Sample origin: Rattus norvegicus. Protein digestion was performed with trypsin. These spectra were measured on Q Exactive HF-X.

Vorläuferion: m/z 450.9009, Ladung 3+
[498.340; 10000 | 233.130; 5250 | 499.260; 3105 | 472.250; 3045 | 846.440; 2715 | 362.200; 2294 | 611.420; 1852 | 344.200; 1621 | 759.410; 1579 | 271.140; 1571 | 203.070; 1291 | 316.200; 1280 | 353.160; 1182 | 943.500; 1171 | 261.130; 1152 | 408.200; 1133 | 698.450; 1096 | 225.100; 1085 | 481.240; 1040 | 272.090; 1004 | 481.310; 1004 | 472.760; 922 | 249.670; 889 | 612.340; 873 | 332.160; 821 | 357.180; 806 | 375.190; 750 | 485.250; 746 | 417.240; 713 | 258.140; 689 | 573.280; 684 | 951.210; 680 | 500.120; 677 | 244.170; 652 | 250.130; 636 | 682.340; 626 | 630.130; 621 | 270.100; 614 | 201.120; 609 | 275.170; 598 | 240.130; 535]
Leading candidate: M[Oxidation]LFPSFIHSQK (confidence 0.99)
Explained intensity: 45%
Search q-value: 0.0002
From protein: Catalase (Cat, P04762)
Organism: Rattus norvegicus
Precursor neutral mass: 1349.681 Da
Stretches of unproven order: M1-L2, Q10-K11
Assignments: 233.130 -> a2, 250.130 -> y4(2+), 258.140 -> y2-17, 261.130 -> b2, 275.170 -> y2, 332.160 -> int(FPS), 362.200 -> y3, 408.200 -> b3, 472.250 -> y8(2+), 481.240 -> y4-18, 485.250 -> int(SFIH), 499.260 -> y4, 612.340 -> y5, 759.410 -> y6, 846.440 -> y7, 943.500 -> y8